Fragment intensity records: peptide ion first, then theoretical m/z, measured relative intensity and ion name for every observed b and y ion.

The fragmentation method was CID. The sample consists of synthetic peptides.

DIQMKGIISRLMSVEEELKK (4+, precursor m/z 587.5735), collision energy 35
[173.116, 0.002] <y4^3>
[216.131, 0.010] <y5^3>
[229.118, 0.122] <b2>
[259.145, 0.033] <y6^3>
[259.171, 0.033] <y4^2>
[275.208, 0.031] <y2>
[292.168, 0.006] <y7^3>
[321.178, 0.002] <y8^3>
[323.692, 0.072] <y5^2>
[337.171, 0.012] <b6^2>
[357.177, 0.116] <b3>
[364.858, 0.014] <y9^3>
[381.550, 0.018] <b10^3>
[388.213, 0.154] <y6^2>
[388.292, 0.154] <y3>
[402.553, 0.021] <y10^3>
[419.245, 0.021] <b11^3>
[437.748, 0.033] <y7^2>
[450.255, 0.037] <b8^2>
[481.264, 0.053] <y8^2>
[483.597, 0.044] <y12^3>
[488.217, 0.111] <b4>
[491.935, 0.054] <b13^3>
[493.771, 0.026] <b9^2>
[517.334, 0.228] <y4>
[521.292, 0.096] <y13^3>
[524.958, 0.050] <b14^3>
[558.987, 1.000] <y14^3>
[567.972, 0.131] <b15^3>
[571.821, 0.193] <b10^2>
[577.994, 0.190] <y15^3>
[603.326, 0.032] <y10^2>
[616.312, 0.057] <b5>
[620.692, 0.178] <y16^3>
[628.363, 0.124] <b11^2>
[646.377, 0.340] <y5>
[654.001, 0.033] <b17^3>
[664.372, 0.578] <y17^3>
[673.334, 0.197] <b6>
[681.376, 0.102] <y11^2>
[691.695, 0.050] <b18^3>
[693.883, 0.158] <b12^2>
[707.059, 0.303] <y18^3>
[724.893, 0.188] <y12^2>
[734.394, 0.068] <b19^3>
[737.399, 0.374] <b13^2>
[744.753, 0.071] <y19^3>
[775.420, 0.341] <y6>
[781.435, 0.386] <y13^2>
[786.418, 0.248] <b7>
[786.934, 0.248] <b14^2>
[837.977, 0.042] <y14^2>
[851.455, 0.237] <b15^2>
[866.487, 0.261] <y15^2>
[874.488, 0.038] <y7>
[899.502, 0.035] <b8>
[915.976, 0.077] <b16^2>
[930.535, 0.108] <y16^2>
[961.520, 0.050] <y8>
[980.498, 0.091] <b17^2>
[986.534, 0.026] <b9>
[996.055, 0.006] <y17^2>
[1037.040, 0.083] <b18^2>
[1092.561, 0.007] <y9>
[1116.626, 0.001] <y19^2>
[1142.635, 0.005] <b10>
[1205.645, 0.001] <y10>
[1255.719, 0.001] <b11>
[1361.746, 0.001] <y11>
[1386.760, 0.003] <b12>
[1473.792, 0.002] <b13>
[1572.860, 0.001] <b14>
[1701.903, 0.001] <b15>
[1830.945, 0.001] <b16>
[1959.988, 0.001] <b17>

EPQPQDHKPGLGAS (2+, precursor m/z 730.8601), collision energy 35
[227.103, 0.009] <b2>
[234.108, 0.004] <y3>
[315.184, 0.005] <y7^2>
[347.193, 0.022] <y4>
[355.161, 0.038] <b3>
[383.714, 0.009] <y8^2>
[404.214, 0.023] <y5>
[441.227, 0.012] <y9^2>
[452.214, 0.031] <b4>
[501.267, 0.852] <y6>
[505.257, 0.014] <y10^2>
[529.257, 0.030] <b9^2>
[553.783, 0.798] <y11^2>
[580.273, 0.017] <b5>
[614.309, 0.071] <b11^2>
[617.812, 0.261] <y12^2>
[629.362, 0.225] <y7>
[642.820, 0.068] <b12^2>
[666.339, 1.000] <y13^2>
[678.339, 0.331] <b13^2>
[695.299, 0.250] <b6>
[766.421, 0.715] <y8>
[832.358, 0.056] <b7>
[881.448, 0.110] <y9>
[960.453, 0.081] <b8>
[1009.506, 0.018] <y10>
[1057.506, 0.015] <b9>
[1106.559, 0.394] <y11>
[1114.528, 0.010] <b10>
[1234.617, 0.011] <y12>
[1331.670, 0.003] <y13>

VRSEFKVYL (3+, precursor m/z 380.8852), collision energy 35
[128.592, 0.001] <b2^2>
[132.102, 0.064] <y1>
[256.177, 0.040] <b2>
[261.668, 0.002] <y4^2>
[295.165, 0.035] <y2>
[343.209, 0.008] <b3>
[374.211, 0.001] <b6^2>
[394.234, 0.010] <y3>
[472.251, 0.062] <b4>
[505.277, 1.000] <b8^2>
[521.290, 0.030] <y8^2>
[522.329, 0.085] <y4>
[619.320, 0.053] <b5>
[669.397, 0.055] <y5>
[747.415, 0.019] <b6>
[798.440, 0.001] <y6>
[846.483, 0.001] <b7>
[885.472, 0.001] <y7>

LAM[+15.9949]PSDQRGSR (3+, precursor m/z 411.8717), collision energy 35
[175.119, 0.001] <y1>
[185.128, 0.068] <b2>
[238.140, 0.002] <y4^2>
[262.151, 0.001] <y2>
[302.170, 0.588] <y5^2>
[319.172, 0.003] <y3>
[332.164, 0.087] <b3>
[359.683, 0.008] <y6^2>
[403.199, 0.012] <y7^2>
[429.217, 0.005] <b4>
[451.726, 1.000] <y8^2>
[458.221, 0.001] <b8^2>
[475.274, 0.001] <y4>
[486.732, 0.001] <b9^2>
[516.249, 0.015] <b5>
[525.243, 0.668] <y9^2>
[530.248, 0.002] <b10^2>
[560.762, 0.167] <y10^2>
[603.332, 0.007] <y5>
[631.276, 0.123] <b6>
[718.359, 0.001] <y6>
[759.334, 0.001] <b7>

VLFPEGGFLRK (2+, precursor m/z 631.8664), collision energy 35
[213.160, 0.081] <b2>
[303.214, 0.009] <y2>
[339.208, 0.006] <y6^2>
[360.228, 0.045] <b3>
[403.730, 0.019] <y7^2>
[416.298, 0.010] <y3>
[452.256, 0.633] <y8^2>
[457.281, 0.004] <b4>
[525.790, 1.000] <y9^2>
[558.814, 0.011] <b10^2>
[563.366, 0.011] <y4>
[582.332, 0.078] <y10^2>
[586.324, 0.016] <b5>
[620.388, 0.026] <y5>
[643.345, 0.004] <b6>
[677.409, 0.155] <y6>
[700.366, 0.003] <b7>
[806.452, 0.059] <y7>
[847.435, 0.005] <b8>
[903.505, 0.630] <y8>
[960.519, 0.004] <b9>
[1050.573, 0.097] <y9>
[1116.620, 0.015] <b10>
[1163.657, 0.003] <y10>

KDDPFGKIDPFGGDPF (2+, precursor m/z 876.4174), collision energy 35
[244.129, 0.001] <b2>
[263.139, 0.100] <y2>
[359.156, 0.144] <b3>
[378.166, 0.012] <y3>
[435.187, 0.005] <y4>
[451.243, 0.003] <b8^2>
[456.209, 0.009] <b4>
[492.209, 0.017] <y5>
[557.282, 0.006] <b10^2>
[575.282, 0.004] <y11^2>
[603.277, 0.025] <b5>
[630.817, 0.015] <b11^2>
[639.277, 0.012] <y6>
[659.327, 0.025] <b12^2>
[660.299, 0.020] <b6>
[697.343, 0.021] <y13^2>
[736.330, 0.425] <y7>
[745.352, 1.000] <b14^2>
[788.394, 0.077] <b7>
[793.878, 0.180] <b15^2>
[812.370, 0.045] <y15^2>
[851.357, 0.066] <y8>